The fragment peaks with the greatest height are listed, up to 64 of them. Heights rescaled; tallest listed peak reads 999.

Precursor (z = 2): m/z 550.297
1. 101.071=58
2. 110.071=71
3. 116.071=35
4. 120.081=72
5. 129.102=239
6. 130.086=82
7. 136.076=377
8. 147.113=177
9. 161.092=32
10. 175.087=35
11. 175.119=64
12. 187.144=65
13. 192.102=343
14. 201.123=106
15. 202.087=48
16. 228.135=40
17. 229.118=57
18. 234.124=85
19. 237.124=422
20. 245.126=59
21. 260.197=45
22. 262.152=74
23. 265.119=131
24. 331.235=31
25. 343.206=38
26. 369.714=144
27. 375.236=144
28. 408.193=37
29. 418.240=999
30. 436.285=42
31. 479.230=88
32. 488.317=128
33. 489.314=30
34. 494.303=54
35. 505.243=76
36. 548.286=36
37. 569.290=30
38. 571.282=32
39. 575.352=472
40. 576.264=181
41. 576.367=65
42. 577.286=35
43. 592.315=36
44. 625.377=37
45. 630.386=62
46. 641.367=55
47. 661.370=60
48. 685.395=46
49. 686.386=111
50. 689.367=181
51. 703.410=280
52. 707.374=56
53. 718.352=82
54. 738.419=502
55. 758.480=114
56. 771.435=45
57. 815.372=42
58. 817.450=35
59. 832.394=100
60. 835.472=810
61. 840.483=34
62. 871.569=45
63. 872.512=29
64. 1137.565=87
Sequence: YTPPFYAIK, 99%
Calculated mass: 1098.5750 Da; Cleavages seen: 7 of 8; Protein: Fumarate reductase/succinate dehydrogenase flavoprotein domain protein (Celly_1790, F0RBX9); Residues: 255-263; Protein's organism: Cellulophaga lytica; Order not fixed by the main ion series: Y1-T2
What each peak is:
1. 101.071=58 ?
2. 110.071=71 ?
3. 116.071=35 ?
4. 120.081=72 F immonium
5. 129.102=239 y1-H2O
6. 130.086=82 y1-NH3
7. 136.076=377 Y immonium
8. 147.113=177 y1
9. 161.092=32 ?
10. 175.087=35 ?
11. 175.119=64 ?
12. 187.144=65 ?
13. 192.102=343 ?
14. 201.123=106 ?
15. 202.087=48 ?
16. 228.135=40 ?
17. 229.118=57 ?
18. 234.124=85 ?
19. 237.124=422 a2
20. 245.126=59 ?
21. 260.197=45 y2
22. 262.152=74 ?
23. 265.119=131 b2
24. 331.235=31 y3
25. 343.206=38 ?
26. 369.714=144 y6++
27. 375.236=144 ?
28. 408.193=37 PFY internal
29. 418.240=999 y7++
30. 436.285=42 ?
31. 479.230=88 PFYA internal
32. 488.317=128 ?
33. 489.314=30 ?
34. 494.303=54 y4
35. 505.243=76 PPFY internal
36. 548.286=36 ?
37. 569.290=30 ?
38. 571.282=32 ?
39. 575.352=472 ?
40. 576.264=181 ?
41. 576.367=65 ?
42. 577.286=35 ?
43. 592.315=36 PFYAI internal
44. 625.377=37 ?
45. 630.386=62 ?
46. 641.367=55 y5
47. 661.370=60 ?
48. 685.395=46 ?
49. 686.386=111 ?
50. 689.367=181 PPFYAI internal
51. 703.410=280 ?
52. 707.374=56 ?
53. 718.352=82 ?
54. 738.419=502 y6
55. 758.480=114 ?
56. 771.435=45 ?
57. 815.372=42 ?
58. 817.450=35 ?
59. 832.394=100 ?
60. 835.472=810 y7
61. 840.483=34 ?
62. 871.569=45 ?
63. 872.512=29 ?
64. 1137.565=87 ?
Likely interfering peptide: DLIKEVAALK [z=2] - b2 229.118, y6 630.386, y7 758.480, b8 840.483, y8 871.569

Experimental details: The study's record names Cellulophaga lytica and Pseudosulfitobacter pseudonitzschiae. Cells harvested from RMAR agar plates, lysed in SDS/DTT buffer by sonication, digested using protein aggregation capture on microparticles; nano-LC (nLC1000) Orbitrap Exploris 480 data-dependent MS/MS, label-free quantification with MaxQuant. Recorded for this sample: material: cells from agar colonies; medium: RMAR agar (1.2% agar). enzyme=trypsin. Which instrument and fragmentation? Orbitrap Exploris 480 and HCD.